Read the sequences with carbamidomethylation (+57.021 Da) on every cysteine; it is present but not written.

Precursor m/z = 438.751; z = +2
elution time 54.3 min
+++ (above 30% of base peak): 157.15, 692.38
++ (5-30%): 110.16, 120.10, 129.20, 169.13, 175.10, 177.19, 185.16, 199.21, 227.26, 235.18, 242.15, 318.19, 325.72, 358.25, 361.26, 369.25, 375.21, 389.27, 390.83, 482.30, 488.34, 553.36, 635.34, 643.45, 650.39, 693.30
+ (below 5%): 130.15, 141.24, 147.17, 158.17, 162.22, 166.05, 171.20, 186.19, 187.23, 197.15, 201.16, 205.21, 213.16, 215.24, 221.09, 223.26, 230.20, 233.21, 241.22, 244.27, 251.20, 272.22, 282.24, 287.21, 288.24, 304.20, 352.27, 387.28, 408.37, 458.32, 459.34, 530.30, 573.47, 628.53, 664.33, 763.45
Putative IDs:
#1 ALGFIAER | 99%
PTMs: none
Calculated mass: 875.4865 Da
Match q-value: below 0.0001
Neutral mass: 875.487 Da
Annotation:
F immonium	120.10
a2	157.15
y1	175.10
b2	185.16
b3	242.15
y2	304.20
a4	361.26
y3	375.21
b4	389.27
y4	488.34
b6	573.47
y5	635.34
y6	692.38
y6 isotope	693.30

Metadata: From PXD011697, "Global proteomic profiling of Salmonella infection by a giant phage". The sample was prepared from Salmonella phage SPN3US. The study asks whether mass spectrometry can characterise the proteome of the giant Salmonella phage SPN3US during liquid infection of Salmonella Typhimurium. Cultures were infected with phage or mock-infected with buffer and sampled at several time points after infection. Whole-cell proteins were separated by SDS-PAGE and each lane was cut into slices for LC-MS/MS. The sample: material: cells; medium: M9CA medium with glucose. Proteins were subjected to digestion with trypsin. What were the spectra measured on? Orbitrap Fusion Lumos. Expect fragment mass errors of up to 0.5 m/z.